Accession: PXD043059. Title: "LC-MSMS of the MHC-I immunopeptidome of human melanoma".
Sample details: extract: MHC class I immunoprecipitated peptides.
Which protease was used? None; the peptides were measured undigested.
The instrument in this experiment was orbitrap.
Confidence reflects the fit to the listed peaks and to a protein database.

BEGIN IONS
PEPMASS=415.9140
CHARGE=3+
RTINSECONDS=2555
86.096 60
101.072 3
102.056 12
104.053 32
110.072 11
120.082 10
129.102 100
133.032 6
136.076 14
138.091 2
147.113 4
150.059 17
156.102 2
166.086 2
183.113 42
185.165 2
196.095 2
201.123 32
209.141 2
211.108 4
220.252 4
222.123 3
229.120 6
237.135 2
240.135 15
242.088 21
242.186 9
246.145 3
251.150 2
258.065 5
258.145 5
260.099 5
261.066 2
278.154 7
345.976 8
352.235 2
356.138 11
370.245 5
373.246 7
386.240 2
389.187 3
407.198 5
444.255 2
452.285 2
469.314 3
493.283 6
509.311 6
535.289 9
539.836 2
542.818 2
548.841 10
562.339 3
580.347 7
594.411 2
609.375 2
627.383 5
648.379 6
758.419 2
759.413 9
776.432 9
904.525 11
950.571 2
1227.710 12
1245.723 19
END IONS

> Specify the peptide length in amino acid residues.
10 residues long.

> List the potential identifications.
EVIKQLKEKM
Confidence: high

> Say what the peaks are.
imm L/I (86.096), a2 (201.123), imm M (104.053), precursor (1245.723), y1 (150.059), internal KE-H2O (240.135), a1 (102.056), y7 (904.525), b9++ (548.841), internal IK (242.186), y6 (776.432), y4 (535.289), y6-NH3 (759.413), b5-H2O (580.347), y2 (278.154), y8++ (509.311), b2 (229.120), y5 (648.379), internal KE (258.145), internal IKQ (370.245), y3 (407.198), b2-H2O (211.108), internal VIKQ (469.314), imm Q (101.072), y3-H2O (389.187), b9-H2O++ (539.836), y6-H2O (758.419), internal KEK (386.240), b4-H2O (452.285), b8-H2O (950.571), y7-NH3++ (444.255)

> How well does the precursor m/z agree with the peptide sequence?
The computed m/z is 415.9127; the error is therefore +3.1 ppm.